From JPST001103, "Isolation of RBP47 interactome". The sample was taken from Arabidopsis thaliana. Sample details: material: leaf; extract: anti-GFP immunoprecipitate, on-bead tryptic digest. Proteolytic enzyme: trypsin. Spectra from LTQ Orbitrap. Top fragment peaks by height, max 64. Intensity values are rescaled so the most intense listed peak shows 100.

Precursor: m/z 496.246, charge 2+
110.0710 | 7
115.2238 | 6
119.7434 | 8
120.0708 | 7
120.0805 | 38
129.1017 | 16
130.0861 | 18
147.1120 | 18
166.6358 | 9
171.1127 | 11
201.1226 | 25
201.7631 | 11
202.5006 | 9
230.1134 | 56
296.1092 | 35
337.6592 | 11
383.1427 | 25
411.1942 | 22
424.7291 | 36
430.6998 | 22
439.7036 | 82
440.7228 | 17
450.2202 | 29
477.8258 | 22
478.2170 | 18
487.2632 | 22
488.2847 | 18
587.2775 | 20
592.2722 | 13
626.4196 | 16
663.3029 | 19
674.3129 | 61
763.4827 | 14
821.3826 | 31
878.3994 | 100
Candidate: IGFSHSSEK
Confidence: confident
Modifications: none | Elemental formula: C43H66N12O15 | Calculated monoisotopic mass: 990.4771 Da | Bonds covered: 6 of 8 | Neutral mass: 990.477 Da
Interpreted peaks: y8 878.40; y8 2+ 439.70; y6 674.31; F immonium 120.08; y7 821.38; y4 450.22; y7 2+ 411.19; y8-H2O 2+ 430.70; y5 587.28; y1-NH3 130.09; y1 147.11; y1-H2O 129.10; y6 2+ 337.66; b2 171.11; H immonium 110.07